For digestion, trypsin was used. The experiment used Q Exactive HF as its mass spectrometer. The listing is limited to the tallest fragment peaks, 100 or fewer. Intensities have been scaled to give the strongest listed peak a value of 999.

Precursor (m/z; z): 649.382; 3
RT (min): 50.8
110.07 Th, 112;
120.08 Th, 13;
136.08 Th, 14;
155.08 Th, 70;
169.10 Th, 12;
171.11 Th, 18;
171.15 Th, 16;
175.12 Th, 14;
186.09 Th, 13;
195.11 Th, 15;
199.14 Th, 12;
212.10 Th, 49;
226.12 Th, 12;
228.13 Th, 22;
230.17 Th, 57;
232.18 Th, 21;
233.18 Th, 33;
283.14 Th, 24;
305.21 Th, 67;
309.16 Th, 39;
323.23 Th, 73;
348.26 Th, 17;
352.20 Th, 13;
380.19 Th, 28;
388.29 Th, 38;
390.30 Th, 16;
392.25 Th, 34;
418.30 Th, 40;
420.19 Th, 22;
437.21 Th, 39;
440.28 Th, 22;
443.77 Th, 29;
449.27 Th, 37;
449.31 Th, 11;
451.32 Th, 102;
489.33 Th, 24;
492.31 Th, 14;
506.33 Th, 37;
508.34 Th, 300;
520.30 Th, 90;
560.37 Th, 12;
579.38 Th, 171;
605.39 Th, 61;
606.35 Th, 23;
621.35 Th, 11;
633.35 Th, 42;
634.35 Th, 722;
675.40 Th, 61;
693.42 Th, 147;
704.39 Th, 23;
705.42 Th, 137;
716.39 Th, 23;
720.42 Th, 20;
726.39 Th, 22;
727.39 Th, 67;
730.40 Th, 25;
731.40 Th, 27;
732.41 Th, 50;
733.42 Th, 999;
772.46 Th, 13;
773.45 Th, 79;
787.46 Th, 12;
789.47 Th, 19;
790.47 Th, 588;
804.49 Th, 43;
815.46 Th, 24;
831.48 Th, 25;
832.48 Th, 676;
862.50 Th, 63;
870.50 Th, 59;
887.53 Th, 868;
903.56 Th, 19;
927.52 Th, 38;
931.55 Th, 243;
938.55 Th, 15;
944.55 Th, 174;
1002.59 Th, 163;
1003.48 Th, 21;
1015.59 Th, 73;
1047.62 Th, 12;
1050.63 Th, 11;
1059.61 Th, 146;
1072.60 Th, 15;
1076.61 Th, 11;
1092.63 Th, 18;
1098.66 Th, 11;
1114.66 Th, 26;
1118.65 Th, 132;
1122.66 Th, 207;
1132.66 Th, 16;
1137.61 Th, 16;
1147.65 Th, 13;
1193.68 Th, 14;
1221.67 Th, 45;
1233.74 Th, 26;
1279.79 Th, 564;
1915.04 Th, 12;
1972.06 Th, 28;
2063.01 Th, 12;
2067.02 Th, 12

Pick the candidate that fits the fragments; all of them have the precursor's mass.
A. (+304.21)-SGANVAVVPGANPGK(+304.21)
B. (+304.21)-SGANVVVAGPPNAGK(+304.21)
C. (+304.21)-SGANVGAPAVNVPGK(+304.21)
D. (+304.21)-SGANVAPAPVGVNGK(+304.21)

The peptide is (+304.21)-SGANVVVAGPPNAGK(+304.21) (B).

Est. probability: 0.99
Fragment ions: 155.08 is int(GP), 171.11 is int(VA), 171.15 is int(VV-CO), 186.09 is int(AN), 195.11 is int(PP), 199.14 is int(VV), 212.10 is int(PN), 226.12 is int(AGP), 228.13 is int(VAG), 283.14 is int(PNA), 305.21 is intact tag, 309.16 is int(PPN), 380.19 is int(PPNA), 392.25 is b1, 437.21 is int(PPNAG), 449.27 is b2, 451.32 is y1, 492.31 is a3, 508.34 is y2, 520.30 is b3, 579.38 is y3, 606.35 is a4, 634.35 is b4, 693.42 is y4, 705.42 is a5, 716.39 is b5-NH3, 733.42 is b5, 773.45 is y5-NH3, 790.47 is y5, 804.49 is a6, 815.46 is b6-NH3, 832.48 is b6, 870.50 is y6-NH3, 887.53 is y6, 903.56 is a7, 927.52 is y7-NH3, 931.55 is b7, 944.55 is y7, 1002.59 is b8, 1015.59 is y8, 1059.61 is b9, 1114.66 is y9